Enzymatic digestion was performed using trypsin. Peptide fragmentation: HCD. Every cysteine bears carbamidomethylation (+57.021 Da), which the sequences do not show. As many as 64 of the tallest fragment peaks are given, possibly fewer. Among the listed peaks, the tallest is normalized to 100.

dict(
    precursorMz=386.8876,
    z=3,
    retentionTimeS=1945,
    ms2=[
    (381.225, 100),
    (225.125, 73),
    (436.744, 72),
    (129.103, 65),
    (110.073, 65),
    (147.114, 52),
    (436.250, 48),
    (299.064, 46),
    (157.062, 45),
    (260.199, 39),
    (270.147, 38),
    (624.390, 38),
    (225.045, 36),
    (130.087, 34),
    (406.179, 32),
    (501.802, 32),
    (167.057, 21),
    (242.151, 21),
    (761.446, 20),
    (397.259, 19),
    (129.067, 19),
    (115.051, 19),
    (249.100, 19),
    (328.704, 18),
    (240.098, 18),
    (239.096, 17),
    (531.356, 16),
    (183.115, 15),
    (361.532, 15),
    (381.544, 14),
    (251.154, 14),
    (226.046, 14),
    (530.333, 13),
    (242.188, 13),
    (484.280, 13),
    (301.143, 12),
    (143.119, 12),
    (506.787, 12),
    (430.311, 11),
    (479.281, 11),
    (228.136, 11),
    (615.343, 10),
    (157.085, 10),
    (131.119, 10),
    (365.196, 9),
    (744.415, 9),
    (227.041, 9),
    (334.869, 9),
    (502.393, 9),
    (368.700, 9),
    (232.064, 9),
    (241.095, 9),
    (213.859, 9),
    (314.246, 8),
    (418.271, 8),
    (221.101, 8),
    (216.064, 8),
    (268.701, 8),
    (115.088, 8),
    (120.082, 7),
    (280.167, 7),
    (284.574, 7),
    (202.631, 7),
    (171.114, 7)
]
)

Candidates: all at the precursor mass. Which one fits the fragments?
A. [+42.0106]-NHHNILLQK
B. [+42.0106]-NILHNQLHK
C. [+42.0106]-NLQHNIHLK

Choice C ([+42.0106]-NLQHNIHLK). Matching the b and y ions to the spectrum gives 3 for A, 5 for B and 9 for C.

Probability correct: 99%
Peak identities: 110.073 -> immonium H | 129.067 -> a1 | 129.103 -> y1-H2O | 130.087 -> y1-NH3 | 147.114 -> y1 | 157.062 -> b1 | 228.136 -> int. NI | 242.151 -> a2 | 242.188 -> y2-H2O | 251.154 -> int. IH | 260.199 -> y2 | 270.147 -> b2 | 334.869 -> y8+++ | 365.196 -> int. HNI | 381.225 -> y6++ | 397.259 -> y3 | 436.744 -> y7-NH3++ | 501.802 -> y8++ | 624.390 -> y5 | 744.415 -> y6-NH3 | 761.446 -> y6